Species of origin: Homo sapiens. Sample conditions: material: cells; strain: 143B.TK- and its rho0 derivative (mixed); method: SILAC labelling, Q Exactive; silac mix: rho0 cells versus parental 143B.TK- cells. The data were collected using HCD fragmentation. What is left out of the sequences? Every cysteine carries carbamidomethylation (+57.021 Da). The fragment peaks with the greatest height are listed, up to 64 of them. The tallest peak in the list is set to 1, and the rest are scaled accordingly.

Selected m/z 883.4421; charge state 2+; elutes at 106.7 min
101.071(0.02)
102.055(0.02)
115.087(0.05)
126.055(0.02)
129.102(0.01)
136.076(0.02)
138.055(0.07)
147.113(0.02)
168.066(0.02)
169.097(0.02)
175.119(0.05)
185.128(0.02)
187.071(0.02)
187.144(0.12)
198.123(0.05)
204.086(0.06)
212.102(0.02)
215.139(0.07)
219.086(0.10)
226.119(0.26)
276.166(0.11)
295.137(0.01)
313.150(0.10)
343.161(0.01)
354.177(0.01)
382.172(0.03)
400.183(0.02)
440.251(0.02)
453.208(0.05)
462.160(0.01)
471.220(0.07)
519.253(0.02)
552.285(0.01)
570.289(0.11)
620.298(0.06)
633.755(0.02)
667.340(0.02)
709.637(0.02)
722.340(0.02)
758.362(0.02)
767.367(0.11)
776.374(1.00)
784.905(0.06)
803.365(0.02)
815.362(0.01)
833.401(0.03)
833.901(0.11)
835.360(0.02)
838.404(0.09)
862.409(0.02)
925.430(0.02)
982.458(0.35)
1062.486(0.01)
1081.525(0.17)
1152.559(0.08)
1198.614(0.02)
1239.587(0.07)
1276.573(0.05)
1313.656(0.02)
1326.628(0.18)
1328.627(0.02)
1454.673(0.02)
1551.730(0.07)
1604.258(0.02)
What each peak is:
immonium Q: 101.071
y_1: 175.119
a_2: 187.144
int(PQ-28): 198.123
b_2: 215.139
int(PQ): 226.119
y_2: 276.166
int(PQS-18): 295.137
int(PQS): 313.150
int(PQSS): 400.183
b_4: 440.251
int(PQSSA): 471.220
y_4: 519.253
int(PQSSAV): 570.289
y_5: 620.298
b_7-18: 667.340
y_6: 767.367
y_15^2+: 776.374
y_7: 838.404
y_8: 925.430
y_9: 982.458
y_10: 1081.525
y_11: 1152.559
y_12: 1239.587
y_13: 1326.628
y_14: 1454.673
y_15: 1551.730
Candidate sequences:
1. TLPQSSAVGSAFTQDTR, probability 99%
Modified residues: none | Elemental formula: C74H120N22O28 | Precursor error: +3.1 ppm | Share of listed intensity explained: 75% | Species: Homo sapiens | Residues whose order the peaks leave open: T1-L2, Q14-D15